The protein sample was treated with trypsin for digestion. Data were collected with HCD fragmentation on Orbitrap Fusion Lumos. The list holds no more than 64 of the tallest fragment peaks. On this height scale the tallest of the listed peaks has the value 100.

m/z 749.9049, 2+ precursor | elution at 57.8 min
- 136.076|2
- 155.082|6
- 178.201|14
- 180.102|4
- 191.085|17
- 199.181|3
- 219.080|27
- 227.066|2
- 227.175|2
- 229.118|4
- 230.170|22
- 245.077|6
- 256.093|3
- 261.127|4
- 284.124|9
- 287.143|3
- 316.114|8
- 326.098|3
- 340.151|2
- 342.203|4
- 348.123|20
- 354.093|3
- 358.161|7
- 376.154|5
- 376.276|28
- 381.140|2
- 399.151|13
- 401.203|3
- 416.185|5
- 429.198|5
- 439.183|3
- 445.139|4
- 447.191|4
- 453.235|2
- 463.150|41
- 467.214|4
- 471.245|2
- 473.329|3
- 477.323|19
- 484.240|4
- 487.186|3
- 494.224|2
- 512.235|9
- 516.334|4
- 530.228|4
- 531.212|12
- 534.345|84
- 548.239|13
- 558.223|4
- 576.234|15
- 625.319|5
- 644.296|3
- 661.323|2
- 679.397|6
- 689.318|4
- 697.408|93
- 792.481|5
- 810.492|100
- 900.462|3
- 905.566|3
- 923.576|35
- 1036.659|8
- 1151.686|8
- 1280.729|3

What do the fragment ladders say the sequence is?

In neutral form, the 2+ precursor at m/z 749.9049 has a mass of 1497.795 Da.

y series, reading in from the C-terminus, initial value water plus a proton (19.018):
y1 376.276: +357.258 = K(+229.16)
y2 477.323: +101.047 = T
y3 534.345: +57.022 = G
y4 697.408: +163.063 = Y
y5 810.492: +113.084 = L/I
y6 923.576: +113.084 = L/I
y7 1036.659: +113.083 = L/I
y8 1151.686: +115.027 = D
y9 1280.729: +129.043 = E
From the last y ion up to MH+: 218.07 = possibly A + M(+15.99), or M + S (order not shown)

In the b series, reading runs from the N-terminus and begins at a proton (1.007):
b2 219.080: +218.073 = possibly A + M(+15.99), or M + S (order not shown)
b3 348.123: +129.043 = E
b4 463.150: +115.027 = D
b5 576.234: +113.084 = L/I
b6 689.318: +113.084 = L/I

Result: <218.073>EDLLLYGTK[+229.1629], incomplete where a mass is shown. Any L could be I.

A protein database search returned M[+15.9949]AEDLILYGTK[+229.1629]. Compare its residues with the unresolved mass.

218.073 Da is M[+15.9949]A, whose residues add up to 218.073.
Peptide mass: 1497.795 Da (calculated).

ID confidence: 99%
Annotated peaks: 136.076 imm(Y), 155.082 b2-CH4SO, 191.085 a2, 199.181 int(LI-CO), 219.080 b2, 227.066 int(ED-H2O), 227.175 int(LI), 229.118 int(DL), 230.170 cleaved tag, 245.077 int(ED), 284.124 b3-CH4SO, 316.114 int(AED), 340.151 int(EDL-H2O), 342.203 int(DLI), 348.123 b3, 358.161 int(EDL), 376.276 y1, 399.151 b4-CH4SO, 429.198 int(AEDL), 445.139 b4-H2O, 463.150 b4, 471.245 int(EDLI), 477.323 y2, 512.235 b5-CH4SO, 516.334 y3-H2O, 534.345 y3, 548.239 a5, 558.223 b5-H2O, 576.234 b5, 625.319 b6-CH4SO, 661.323 a6, 679.397 y4-H2O, 689.318 b6, 697.408 y4, 792.481 y5-H2O, 810.492 y5, 905.566 y6-H2O, 923.576 y6, 1036.659 y7, 1151.686 y8, 1280.729 y9